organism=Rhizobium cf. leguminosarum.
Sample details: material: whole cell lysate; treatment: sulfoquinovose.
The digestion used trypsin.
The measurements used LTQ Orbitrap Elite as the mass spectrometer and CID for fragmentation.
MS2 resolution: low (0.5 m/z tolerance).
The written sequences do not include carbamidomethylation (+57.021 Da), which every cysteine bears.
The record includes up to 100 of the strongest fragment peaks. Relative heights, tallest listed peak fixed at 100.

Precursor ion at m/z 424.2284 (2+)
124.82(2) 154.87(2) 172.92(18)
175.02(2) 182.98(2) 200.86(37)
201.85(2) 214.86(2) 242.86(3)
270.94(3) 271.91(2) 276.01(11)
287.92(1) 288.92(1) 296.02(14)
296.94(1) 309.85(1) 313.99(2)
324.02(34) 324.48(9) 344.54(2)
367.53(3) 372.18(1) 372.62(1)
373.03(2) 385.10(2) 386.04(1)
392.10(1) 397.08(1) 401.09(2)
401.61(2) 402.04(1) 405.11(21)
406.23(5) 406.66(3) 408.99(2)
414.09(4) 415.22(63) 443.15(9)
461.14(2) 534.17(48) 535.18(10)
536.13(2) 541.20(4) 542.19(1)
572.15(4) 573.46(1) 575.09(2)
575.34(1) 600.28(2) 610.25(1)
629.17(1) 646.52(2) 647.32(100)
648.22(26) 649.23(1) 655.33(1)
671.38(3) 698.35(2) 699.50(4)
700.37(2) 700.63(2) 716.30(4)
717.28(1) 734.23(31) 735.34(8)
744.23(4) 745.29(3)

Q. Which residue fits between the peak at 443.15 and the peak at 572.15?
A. The peaks are 129.00 apart, matching glutamate (E) with residue mass 129.04.

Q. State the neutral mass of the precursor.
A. 846.442 Da, obtained as 2 × (m/z − 1.00728).

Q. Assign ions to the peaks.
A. a2 172.92, b2 200.86, y2 276.01, b3-H2O 296.02, y5 2+ 324.02, y3 405.11, y3 M+1 406.23, parent-H2O 2+ 415.22, b4 443.15, y4 534.17, y4 M+1 535.18, b5 572.15, y5 647.32, y5 M+1 648.22, y6-H2O 716.30, y6 734.23, y6 M+1 735.34

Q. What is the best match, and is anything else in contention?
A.
  LSLEETR (99%)